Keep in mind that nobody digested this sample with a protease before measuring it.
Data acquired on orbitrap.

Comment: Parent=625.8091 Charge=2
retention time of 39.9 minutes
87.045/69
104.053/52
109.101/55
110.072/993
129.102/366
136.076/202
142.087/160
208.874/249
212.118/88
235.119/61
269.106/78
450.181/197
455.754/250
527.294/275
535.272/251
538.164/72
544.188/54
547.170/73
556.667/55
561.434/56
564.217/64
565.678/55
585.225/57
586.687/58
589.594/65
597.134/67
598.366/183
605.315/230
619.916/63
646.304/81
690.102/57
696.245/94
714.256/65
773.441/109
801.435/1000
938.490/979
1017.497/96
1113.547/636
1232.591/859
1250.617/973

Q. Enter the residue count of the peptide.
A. 10 residues in total.

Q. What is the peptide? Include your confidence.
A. HPVRDPVHMY, probability 0.99

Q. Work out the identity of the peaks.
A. 104.053 immonium M | 110.072 immonium H | 136.076 immonium Y | 235.119 b2 | 269.106 internal HM | 450.181 y3 | 535.272 b9^2+ | 605.315 b5 | 646.304 y5 | 773.441 a7 | 801.435 b7 | 938.490 b8 | 1113.547 y9 | 1250.617 precursor

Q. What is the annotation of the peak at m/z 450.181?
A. The peak at m/z 450.181 is y3: the last 3 residues (HMY), charge 1+.

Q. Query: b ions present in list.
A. b2, b5, b7, b8 and b9.

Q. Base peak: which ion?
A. Ion: b7. m/z: 801.435. Corresponds to the first 7 residues (HPVRDPV), charge 1+.